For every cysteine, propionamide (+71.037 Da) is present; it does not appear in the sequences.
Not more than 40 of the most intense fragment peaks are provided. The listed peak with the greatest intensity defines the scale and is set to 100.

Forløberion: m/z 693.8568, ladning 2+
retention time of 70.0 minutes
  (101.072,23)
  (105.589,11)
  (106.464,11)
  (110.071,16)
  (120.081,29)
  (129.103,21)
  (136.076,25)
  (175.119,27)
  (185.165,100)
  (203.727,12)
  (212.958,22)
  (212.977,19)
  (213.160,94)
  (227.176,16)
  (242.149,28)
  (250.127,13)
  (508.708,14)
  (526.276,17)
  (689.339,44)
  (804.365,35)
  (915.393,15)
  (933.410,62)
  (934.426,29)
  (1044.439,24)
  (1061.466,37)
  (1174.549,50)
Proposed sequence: VLLQEDYGFFR
Reliability: high, 99%
Precursor error: +0.8 ppm
Bond coverage: 7 of 10
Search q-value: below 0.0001
Protein's organism: Bos taurus
Neutral mass: 1385.699 Da
Order not fixed by the main ion series: V1-L2, G8-F10
Fragment assignments: {"101.07": "Q immonium", "120.08": "F immonium", "136.08": "Y immonium", "175.12": "y1", "185.17": "a2", "213.16": "b2", "227.18": "int(LL)", "242.15": "int(LQ)", "526.28": "y4", "689.34": "y5", "804.37": "y6", "915.39": "y7-H2O", "933.41": "y7", "1044.44": "y8-NH3", "1061.47": "y8", "1174.55": "y9"}

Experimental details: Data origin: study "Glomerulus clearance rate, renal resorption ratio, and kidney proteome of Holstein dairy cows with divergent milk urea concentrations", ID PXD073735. The biological source of the sample is Bos taurus. Recorded for this sample: strain: German Holstein; material: kidney cortex and medulla; medium: total mixed ration, 15% crude protein. The protease here was trypsin. The peptides were measured on Q Exactive HF.